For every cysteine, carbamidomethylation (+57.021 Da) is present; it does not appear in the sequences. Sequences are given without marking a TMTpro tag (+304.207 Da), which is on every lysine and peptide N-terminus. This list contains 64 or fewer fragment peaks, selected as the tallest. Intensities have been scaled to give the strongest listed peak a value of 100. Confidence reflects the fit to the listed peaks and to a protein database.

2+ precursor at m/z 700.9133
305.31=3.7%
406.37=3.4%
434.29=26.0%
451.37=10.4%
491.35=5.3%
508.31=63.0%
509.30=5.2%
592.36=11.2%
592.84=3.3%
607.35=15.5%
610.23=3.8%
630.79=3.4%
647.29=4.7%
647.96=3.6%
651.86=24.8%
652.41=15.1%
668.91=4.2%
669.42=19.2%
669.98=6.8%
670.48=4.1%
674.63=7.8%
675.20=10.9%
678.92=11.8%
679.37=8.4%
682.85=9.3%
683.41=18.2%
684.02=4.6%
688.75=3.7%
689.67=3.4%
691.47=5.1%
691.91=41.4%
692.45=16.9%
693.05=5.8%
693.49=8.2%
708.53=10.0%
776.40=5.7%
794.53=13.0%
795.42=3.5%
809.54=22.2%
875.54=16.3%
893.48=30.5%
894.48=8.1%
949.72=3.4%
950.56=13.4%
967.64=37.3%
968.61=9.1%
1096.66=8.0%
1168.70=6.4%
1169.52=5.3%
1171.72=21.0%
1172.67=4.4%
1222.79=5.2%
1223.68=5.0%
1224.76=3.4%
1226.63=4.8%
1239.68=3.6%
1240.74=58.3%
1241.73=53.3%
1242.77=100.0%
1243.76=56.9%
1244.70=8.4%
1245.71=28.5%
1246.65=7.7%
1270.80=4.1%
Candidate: EGTTTVGK
Match probability: 0.99
Competing matches: none close
PTMs: only the fixed ones
Calculated monoisotopic mass: 1399.8168 Da
Precursor mass error: -3.4 ppm
Intensity explained: 37%
Bond coverage: 6 of 7
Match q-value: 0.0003
Source protein: Kinesin-like protein KIF14 (KIF14, Q15058)
Residues: 822-829
Protein's organism: Homo sapiens
Neutral mass: 1399.812 Da
Order not fixed by the main ion series: G2-T3
Peak labels: 406.37 a1; 434.29 b1; 451.37 y1; 508.31 y2; 509.30 y2+i; 592.36 b3; 607.35 y3; 691.47 y4-17; 691.91 precursor-18^2; 708.53 y4; 776.40 b5-18; 794.53 b5; 795.42 b5+i; 809.54 y5; 875.54 b6-18; 893.48 b6; 894.48 b6+i; 949.72 y7-18; 950.56 b7; 967.64 y7; 968.61 y7+i

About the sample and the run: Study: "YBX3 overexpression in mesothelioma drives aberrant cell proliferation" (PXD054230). Sample: Homo sapiens. Recorded for this sample: material: cultured cells; extract: OOPS interface (RNA-bound proteins); mixed conditions: mesothelioma patient-derived cell lines 7T, 8T, 13T and healthy primary control cells. Proteins were digested with trypsin. Note that the data were acquired on Orbitrap Fusion Lumos with CID fragmentation. Low-resolution MS/MS; allow 0.5 m/z on fragment masses.